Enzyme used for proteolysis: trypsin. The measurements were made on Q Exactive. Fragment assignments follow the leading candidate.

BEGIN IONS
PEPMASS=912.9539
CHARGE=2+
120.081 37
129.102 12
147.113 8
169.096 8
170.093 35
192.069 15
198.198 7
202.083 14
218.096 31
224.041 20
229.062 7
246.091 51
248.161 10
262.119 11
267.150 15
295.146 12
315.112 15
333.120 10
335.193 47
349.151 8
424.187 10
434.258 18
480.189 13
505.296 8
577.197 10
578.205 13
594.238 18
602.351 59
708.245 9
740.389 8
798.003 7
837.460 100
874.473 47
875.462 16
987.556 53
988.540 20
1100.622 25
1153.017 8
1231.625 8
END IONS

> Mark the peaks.
ion	m/z
y6	602.351
y10	987.556
b2	246.091
y9	874.473
y3	335.193
Imm-F	120.081
a2	218.096
y11	1100.622
b5	594.238
y4	434.258
b3-H2O	315.112
internal SN	202.083
internal MSNF	480.189
y1-H2O	129.102
internal NF	262.119
y2	248.161
b5-NH3	577.197
b3	333.120
b6-NH3	708.245
internal SNF	349.151
y1	147.113
internal PA	169.096
y5	505.296
b2-NH3	229.062

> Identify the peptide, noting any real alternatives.
#1 NMSNFMIIGNTPAVSTK, probability 0.99

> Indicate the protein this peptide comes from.
N-acetylmuramoyl-L-alanine amidase LytC (lytC, Q02114), residues 292 to 308.

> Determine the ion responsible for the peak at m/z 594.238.
The signal at m/z 594.238 corresponds to b5, namely the first 5 residues (NMSNF), charge 1+.